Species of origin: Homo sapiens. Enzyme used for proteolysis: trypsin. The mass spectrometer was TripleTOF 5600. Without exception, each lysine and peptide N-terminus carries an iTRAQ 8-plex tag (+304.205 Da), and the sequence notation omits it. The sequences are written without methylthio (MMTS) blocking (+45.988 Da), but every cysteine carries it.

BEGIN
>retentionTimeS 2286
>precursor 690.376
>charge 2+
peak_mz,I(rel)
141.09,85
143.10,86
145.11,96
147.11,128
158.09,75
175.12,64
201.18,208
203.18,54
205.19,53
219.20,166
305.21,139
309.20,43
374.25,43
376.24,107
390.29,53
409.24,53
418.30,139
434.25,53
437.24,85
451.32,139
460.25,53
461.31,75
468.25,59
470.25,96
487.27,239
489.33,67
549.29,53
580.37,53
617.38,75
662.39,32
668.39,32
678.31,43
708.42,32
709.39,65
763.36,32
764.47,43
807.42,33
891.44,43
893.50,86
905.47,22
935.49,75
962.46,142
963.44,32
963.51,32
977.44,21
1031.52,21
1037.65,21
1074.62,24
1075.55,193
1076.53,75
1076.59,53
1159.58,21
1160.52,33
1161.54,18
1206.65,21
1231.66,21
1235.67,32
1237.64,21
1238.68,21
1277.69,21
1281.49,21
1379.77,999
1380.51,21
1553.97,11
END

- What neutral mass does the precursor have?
  Neutral mass: 1378.737 Da; formula: (m/z − 1.00728) × 2.

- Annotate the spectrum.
  y1-NH3 158.09, y1 175.12, intact tag 305.21, b1 418.30, y4 487.27, b2 489.33, b4 764.47, y7 891.44, b5 893.50, y8 962.46, parent 1379.77

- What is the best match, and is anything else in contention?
  1) LAQFEPSQR (very likely, 90%)

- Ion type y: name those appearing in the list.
  y1, y4, y7 and y8.